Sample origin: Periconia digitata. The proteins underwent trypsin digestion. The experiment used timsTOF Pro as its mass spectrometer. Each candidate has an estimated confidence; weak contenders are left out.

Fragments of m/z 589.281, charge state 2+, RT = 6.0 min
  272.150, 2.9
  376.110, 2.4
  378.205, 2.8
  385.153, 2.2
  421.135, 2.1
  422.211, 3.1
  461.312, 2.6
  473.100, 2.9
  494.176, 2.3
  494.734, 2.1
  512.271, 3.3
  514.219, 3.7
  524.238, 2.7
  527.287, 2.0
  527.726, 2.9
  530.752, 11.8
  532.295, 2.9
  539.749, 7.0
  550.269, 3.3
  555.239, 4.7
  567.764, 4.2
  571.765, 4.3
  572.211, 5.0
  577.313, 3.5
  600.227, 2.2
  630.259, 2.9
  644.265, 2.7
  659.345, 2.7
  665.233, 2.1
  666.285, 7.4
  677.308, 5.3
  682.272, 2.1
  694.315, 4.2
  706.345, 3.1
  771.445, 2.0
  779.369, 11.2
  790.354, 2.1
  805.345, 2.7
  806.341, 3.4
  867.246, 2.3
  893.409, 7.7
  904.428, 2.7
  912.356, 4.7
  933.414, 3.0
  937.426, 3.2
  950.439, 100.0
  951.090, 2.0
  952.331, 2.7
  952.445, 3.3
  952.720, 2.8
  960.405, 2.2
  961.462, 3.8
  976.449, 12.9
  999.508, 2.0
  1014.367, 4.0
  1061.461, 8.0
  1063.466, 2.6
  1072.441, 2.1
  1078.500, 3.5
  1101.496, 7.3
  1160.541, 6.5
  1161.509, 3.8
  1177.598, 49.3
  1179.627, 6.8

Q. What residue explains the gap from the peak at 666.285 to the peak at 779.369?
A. A difference of 113.084 is observed; it matches leucine or isoleucine (L/I), residue mass 113.084.

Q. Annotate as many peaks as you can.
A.
- 950.44: y9
- 530.75: y10-H2O 2+
- 779.37: y7
- 1061.46: y10-NH3
- 893.41: y8
- 666.29: y6
- 539.75: y10 2+
- 1078.50: y10
- 512.27: b5
- 933.41: y9-NH3

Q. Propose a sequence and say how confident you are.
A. {"VQGNLDESTSK": "secure, 99%"}